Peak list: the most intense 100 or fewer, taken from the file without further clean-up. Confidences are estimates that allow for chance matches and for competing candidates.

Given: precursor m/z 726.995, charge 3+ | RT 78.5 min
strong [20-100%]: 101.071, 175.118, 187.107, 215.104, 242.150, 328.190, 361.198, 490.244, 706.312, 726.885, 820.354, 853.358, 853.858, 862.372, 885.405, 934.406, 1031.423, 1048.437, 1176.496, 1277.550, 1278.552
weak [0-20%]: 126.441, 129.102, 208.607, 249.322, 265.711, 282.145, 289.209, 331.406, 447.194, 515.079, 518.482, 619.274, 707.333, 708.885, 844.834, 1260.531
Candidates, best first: {"DVIQPTTM(+15.99)TQNNNSEEWR": "99%"}
PTMs: oxidation on M8
Molecular formula: C89H139N27O35S
Theoretical neutral mass: 2177.9648 Da
Explained intensity: 79%
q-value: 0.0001
From protein: COX3 mRNA-specific translational activator PET494 (PET494, P07390)
Residues: 207-224
Measured neutral mass: 2177.963 Da
Ions assigned:
* 101.071 = Q immonium
* 175.118 = y1
* 187.107 = a2
* 215.104 = b2
* 242.150 = int IQ
* 328.190 = b3
* 361.198 = y2
* 447.194 = int PTTM(+15.99)
* 490.244 = y3
* 619.274 = y4
* 706.312 = y5
* 820.354 = y6
* 853.358 = y14-H2O++
* 853.858 = y14-NH3++
* 862.372 = y14++
* 885.405 = b8-NH3
* 934.406 = y7
* 1031.423 = y8-NH3
* 1048.437 = y8
* 1176.496 = y9
* 1260.531 = y10-NH3
* 1277.550 = y10
* 1278.552 = y10 M+1

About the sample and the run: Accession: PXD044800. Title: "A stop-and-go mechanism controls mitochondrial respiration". Source species: Saccharomyces cerevisiae. Sample details: material: mitochondria. Proteins were proteolysed with trypsin. Mass spectrometer used: Orbitrap Exploris 480.